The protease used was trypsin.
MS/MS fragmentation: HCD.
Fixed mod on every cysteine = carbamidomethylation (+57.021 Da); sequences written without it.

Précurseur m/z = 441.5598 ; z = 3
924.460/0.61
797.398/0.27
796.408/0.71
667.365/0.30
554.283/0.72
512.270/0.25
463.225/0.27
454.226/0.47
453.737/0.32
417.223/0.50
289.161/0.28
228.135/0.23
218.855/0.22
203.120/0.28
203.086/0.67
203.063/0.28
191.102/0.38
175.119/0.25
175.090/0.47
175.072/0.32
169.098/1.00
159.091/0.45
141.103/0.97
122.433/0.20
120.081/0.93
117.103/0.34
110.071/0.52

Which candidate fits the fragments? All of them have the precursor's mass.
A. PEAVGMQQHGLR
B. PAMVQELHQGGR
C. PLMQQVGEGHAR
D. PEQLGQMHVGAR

PAMVQELHQGGR (B). Matches among the b and y ions: 2 for A, 10 for B, 1 for C and 1 for D.

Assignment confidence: 99%
Explained peaks: 175.12 [y1], 289.16 [y3], 417.22 [y4], 554.28 [y5], 667.37 [y6], 796.41 [y7], 924.46 [y8], 512.27 [y9^2], 169.10 [b2], 453.74 [b8^2], 454.23 [y8-NH3^2], 141.10 [a2], 175.09 [internal AM-CO], 203.09 [internal AM], 228.14 [internal VQ], 110.07 [immonium H]